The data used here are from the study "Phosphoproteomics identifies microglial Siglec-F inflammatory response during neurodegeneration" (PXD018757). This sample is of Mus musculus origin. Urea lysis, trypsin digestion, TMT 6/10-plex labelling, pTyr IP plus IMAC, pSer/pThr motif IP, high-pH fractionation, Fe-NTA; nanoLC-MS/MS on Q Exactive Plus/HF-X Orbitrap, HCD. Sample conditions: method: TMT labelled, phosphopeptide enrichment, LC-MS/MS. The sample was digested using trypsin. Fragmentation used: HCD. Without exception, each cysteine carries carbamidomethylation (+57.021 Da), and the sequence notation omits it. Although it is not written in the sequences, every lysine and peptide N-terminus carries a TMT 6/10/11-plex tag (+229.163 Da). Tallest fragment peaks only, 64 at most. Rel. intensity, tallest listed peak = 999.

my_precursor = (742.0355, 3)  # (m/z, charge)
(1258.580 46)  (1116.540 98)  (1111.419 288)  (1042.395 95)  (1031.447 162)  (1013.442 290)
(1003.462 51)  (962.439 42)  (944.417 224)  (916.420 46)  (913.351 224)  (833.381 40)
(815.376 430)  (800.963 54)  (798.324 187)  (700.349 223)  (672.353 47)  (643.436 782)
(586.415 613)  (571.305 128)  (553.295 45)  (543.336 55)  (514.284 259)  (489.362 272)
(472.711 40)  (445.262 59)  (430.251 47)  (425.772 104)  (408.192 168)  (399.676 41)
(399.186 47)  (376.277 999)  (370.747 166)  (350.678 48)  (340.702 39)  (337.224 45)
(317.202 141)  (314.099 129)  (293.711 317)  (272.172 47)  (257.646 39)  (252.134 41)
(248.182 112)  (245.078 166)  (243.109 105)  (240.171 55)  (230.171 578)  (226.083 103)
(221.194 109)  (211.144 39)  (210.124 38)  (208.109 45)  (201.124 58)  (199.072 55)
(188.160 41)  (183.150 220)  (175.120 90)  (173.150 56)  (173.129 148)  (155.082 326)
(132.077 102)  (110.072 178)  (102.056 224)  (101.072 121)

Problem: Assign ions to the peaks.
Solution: y1 376.277, y2 489.362, y3 586.415, y3++ 293.711, y4 643.436, y5++ 370.747, b1 317.202, b2 445.262, b5 798.324, b6 913.351, b7 1042.395, b3-H3PO4 514.284, b4-H3PO4 571.305, b5-H3PO4 700.349, b6-H3PO4 815.376, b7-H3PO4 944.417, b8-H3PO4 1031.447, b8-H2O 1111.419, b10-H3PO4 1258.580, internal-PG 155.082, internal-SL-CO 173.129, internal-PI-CO 183.150, internal-SL 201.124, internal-PI 211.144, internal-NQ 243.109, internal-ED 245.078, internal-PGP 252.134, immonium Q 101.072, immonium E 102.056, cleaved tag 230.171

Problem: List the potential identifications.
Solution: SQS(ph)GEDESLNQPGPIK
Chance of being right: 0.99

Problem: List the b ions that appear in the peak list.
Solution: b1, b2, b5, b6 and b7.

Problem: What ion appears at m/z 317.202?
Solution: m/z 317.202 corresponds to b1, i.e. the first residue (S), charge 1+.